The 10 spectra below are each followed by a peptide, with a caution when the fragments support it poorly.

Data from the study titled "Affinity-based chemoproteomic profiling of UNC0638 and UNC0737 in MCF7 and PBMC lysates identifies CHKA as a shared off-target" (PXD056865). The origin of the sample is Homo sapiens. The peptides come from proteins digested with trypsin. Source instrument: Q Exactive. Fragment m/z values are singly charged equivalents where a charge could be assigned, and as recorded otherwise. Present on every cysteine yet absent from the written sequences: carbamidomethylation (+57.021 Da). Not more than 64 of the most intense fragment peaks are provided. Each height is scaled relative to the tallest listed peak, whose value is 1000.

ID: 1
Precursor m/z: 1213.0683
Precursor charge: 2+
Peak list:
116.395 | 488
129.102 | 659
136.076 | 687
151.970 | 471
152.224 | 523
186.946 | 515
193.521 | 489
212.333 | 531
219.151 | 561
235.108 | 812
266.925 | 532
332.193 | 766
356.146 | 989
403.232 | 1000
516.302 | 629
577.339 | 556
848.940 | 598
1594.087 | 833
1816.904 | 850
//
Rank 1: YAACGSPEEVLQAEQEFLANAK 60%
Peaks accounted for: y3 (332.193); y4 (403.232); b2 (235.108); y1-H2O (129.102); int PEE (356.146); imm Y (136.076)

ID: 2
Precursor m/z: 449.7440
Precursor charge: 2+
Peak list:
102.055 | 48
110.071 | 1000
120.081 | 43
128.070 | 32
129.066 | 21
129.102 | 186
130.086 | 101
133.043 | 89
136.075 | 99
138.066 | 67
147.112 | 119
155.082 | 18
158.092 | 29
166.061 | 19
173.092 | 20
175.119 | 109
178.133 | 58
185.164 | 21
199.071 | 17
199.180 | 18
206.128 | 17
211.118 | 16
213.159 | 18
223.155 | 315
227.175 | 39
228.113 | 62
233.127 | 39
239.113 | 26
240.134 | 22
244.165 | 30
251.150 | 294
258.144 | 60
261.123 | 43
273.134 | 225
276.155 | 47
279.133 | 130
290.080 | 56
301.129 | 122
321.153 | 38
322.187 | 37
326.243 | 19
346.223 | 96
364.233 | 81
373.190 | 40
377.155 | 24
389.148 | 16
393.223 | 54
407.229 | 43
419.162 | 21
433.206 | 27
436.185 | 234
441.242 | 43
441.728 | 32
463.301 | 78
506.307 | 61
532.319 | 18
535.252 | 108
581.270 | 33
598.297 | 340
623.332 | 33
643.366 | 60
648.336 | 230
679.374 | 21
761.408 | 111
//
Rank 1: HLLVCEK 99%
Matched intensity: 60%
Stretches of unproven order: H1-L2
Peaks accounted for: y1 (147.112); y2 (276.155); y3 (436.185); y4 (535.252); y5 (648.336); b2 (251.150); b3 (364.233); b4 (463.301); b5 (623.332); y1-H2O (129.102); y1-NH3 (130.086); y2-H2O (258.144); y3-NH3 (419.162); b3-H2O (346.223); a2 (223.155); int LV-CO (185.164); int LL-CO (199.180); int LV (213.159); int LL (227.175); int CE (290.080); int LLV (326.243); int LVC (373.190); int VCE (389.148); imm E (102.055); imm H (110.071); imm C(cam) (133.043)

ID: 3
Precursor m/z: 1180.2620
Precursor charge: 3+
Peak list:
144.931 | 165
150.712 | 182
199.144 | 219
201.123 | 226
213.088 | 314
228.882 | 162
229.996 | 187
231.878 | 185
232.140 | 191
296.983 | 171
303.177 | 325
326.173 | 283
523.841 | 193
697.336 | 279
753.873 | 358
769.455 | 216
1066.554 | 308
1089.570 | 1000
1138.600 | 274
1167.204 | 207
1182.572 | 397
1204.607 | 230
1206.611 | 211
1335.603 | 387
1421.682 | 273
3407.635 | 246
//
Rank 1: LSTNGTHEILDPDLVVSDLVDTDPLQDTLSSTK 60%
Peaks accounted for: y10 (1089.570); y11 (1204.607); b2 (201.123); b10 (1066.554); b13²⁺ (697.336); b14²⁺ (753.873); y32-H2O (3407.635); int LDP (326.173)

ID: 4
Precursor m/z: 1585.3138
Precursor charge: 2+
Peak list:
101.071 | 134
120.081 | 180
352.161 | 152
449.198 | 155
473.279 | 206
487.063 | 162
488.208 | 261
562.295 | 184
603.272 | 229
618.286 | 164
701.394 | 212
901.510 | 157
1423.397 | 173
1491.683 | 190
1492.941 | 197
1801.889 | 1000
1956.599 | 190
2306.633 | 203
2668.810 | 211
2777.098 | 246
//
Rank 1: (ac)-ATFSGPAGPILSLNPQEDVEFQKEVAQVR 60%
Peaks accounted for: y4 (473.279); y6 (701.394); y15 (1801.889); b4 (449.198); b6 (603.272); b5-H2O (488.208); imm Q (101.071); imm F (120.081)

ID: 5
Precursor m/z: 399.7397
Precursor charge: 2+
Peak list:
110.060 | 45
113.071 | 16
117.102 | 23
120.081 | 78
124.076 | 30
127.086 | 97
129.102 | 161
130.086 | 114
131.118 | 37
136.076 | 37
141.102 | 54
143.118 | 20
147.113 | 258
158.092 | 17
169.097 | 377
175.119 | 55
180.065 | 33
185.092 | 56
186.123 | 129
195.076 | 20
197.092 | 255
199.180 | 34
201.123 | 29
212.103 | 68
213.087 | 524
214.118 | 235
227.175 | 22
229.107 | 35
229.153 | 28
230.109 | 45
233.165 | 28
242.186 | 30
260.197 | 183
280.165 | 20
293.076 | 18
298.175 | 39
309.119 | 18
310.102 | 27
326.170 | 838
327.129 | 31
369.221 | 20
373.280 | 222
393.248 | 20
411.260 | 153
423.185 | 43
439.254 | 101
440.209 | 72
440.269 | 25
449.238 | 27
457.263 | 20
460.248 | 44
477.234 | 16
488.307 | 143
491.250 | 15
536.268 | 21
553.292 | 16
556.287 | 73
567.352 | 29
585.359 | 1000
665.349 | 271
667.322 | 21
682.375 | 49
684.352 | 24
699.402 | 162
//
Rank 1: VNPDLLK 99%
Matched intensity: 69%
Stretches of unproven order: none
Peaks accounted for: y1 (147.113); y2 (260.197); y3 (373.280); y4 (488.307); y5 (585.359); y6 (699.402); b2 (214.118); y1-H2O (129.102); y1-NH3 (130.086); y2-H2O (242.186); y5-H2O (567.352); y6-NH3 (682.375); b2-NH3 (197.092); a2 (186.123); int PD-CO (185.092); int LL-CO (199.180); int NP (212.103); int PD (213.087); int LL (227.175); int PDL (326.170); int NPD (327.129); int PDLL (439.254)

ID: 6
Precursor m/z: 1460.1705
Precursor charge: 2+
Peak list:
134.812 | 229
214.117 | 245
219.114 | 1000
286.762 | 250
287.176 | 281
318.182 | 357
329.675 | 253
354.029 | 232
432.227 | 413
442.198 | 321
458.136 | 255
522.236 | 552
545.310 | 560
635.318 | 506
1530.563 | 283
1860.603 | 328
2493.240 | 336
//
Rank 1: AFVNLPTENELTFNAEEYSDISEMR 90%
Matched intensity: 58%
Stretches of unproven order: A1-F2, P6-D20, S22-R25
Peaks accounted for: y4 (522.236); y5 (635.318); b2 (219.114); b3 (318.182); b4 (432.227); b5 (545.310); int PTEN (442.198)

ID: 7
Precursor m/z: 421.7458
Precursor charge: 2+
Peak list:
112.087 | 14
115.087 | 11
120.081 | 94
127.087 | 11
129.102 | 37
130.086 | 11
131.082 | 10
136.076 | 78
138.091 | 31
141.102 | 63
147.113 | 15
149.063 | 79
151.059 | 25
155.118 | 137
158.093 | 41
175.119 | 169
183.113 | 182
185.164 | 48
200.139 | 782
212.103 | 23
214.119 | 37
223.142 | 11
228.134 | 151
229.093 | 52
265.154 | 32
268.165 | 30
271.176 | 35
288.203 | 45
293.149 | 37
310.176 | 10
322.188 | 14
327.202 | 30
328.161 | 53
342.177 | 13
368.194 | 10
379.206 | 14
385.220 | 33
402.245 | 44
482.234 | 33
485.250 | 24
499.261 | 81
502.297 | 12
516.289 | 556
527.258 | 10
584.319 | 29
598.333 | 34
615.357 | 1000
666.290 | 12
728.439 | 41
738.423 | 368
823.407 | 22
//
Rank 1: NLVNNLR 99%
Matched intensity: 68%
Stretches of unproven order: none
Peaks accounted for: y1 (175.119); y2 (288.203); y3 (402.245); y4 (516.289); y5 (615.357); y6 (728.439); b2 (228.134); b3 (327.202); y1-NH3 (158.093); y2-NH3 (271.176); y3-NH3 (385.220); y4-NH3 (499.261); y5-NH3 (598.333); b3-NH3 (310.176); a2 (200.139); int VN (214.119); int NN (229.093); int VNN (328.161); int NNL (342.177); imm R-NH3 (112.087)

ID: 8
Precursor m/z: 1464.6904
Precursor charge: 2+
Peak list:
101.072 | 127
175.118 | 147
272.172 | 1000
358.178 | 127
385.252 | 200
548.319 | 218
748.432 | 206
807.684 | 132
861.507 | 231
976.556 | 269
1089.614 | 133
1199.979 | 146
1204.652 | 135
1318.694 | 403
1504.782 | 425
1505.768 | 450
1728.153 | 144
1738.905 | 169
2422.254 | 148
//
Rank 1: YTQGTGGDEVDDSVSVNDIDLSLYIPR 90%
Matched intensity: 73%
Stretches of unproven order: Y1-V14, S15-V16, S22-L23
Peaks accounted for: y1 (175.118); y2 (272.172); y3 (385.252); y4 (548.319); y6 (748.432); y7 (861.507); y8 (976.556); y9 (1089.614); y10 (1204.652); y11 (1318.694); y13 (1504.782); imm Q (101.072)

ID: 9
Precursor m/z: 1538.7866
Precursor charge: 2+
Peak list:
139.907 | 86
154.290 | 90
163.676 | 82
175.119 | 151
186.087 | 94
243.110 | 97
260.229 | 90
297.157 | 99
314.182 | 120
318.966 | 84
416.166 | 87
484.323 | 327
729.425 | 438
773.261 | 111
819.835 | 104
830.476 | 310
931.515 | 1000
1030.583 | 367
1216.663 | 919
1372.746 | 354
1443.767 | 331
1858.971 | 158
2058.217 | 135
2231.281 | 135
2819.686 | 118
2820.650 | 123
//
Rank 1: GQGVIEENEVYSNTLAGVWVTTGSTPVLR 90%
Matched intensity: 76%
Stretches of unproven order: G1-Q2, V4-Y11, S12-L15, G17-V18, G23-T25, P26-L28
Peaks accounted for: y1 (175.119); y4 (484.323); y7 (729.425); y8 (830.476); y9 (931.515); y10 (1030.583); y11 (1216.663); y13 (1372.746); y14 (1443.767); y18 (1858.971); b2 (186.087); b3 (243.110)

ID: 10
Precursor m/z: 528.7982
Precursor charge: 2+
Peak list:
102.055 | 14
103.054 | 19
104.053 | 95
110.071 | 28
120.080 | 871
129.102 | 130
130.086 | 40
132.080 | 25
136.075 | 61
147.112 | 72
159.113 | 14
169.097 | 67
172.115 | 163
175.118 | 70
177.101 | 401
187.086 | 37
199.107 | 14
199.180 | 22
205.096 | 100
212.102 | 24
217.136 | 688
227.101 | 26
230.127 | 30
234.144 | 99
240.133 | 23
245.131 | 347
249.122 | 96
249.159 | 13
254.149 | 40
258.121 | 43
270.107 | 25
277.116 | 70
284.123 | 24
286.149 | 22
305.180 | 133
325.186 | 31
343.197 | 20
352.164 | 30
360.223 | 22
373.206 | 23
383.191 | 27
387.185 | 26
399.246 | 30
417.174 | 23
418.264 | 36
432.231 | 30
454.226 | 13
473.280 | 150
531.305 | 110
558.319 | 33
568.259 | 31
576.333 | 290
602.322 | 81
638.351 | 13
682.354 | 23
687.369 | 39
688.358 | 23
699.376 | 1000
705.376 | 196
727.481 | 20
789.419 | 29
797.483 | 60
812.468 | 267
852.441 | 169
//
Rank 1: MILPEGIQR 99%
Matched intensity: 38%
Stretches of unproven order: M1-I2, G6-Q8
Peaks accounted for: y1 (175.118); y4 (473.280); y5 (602.322); y6 (699.376); b2 (245.131); y2-NH3 (286.149); y6-NH3 (682.354); a2 (217.136); int PE-CO (199.107); int PE (227.101); int PEG (284.123); imm E (102.055); imm M (104.053)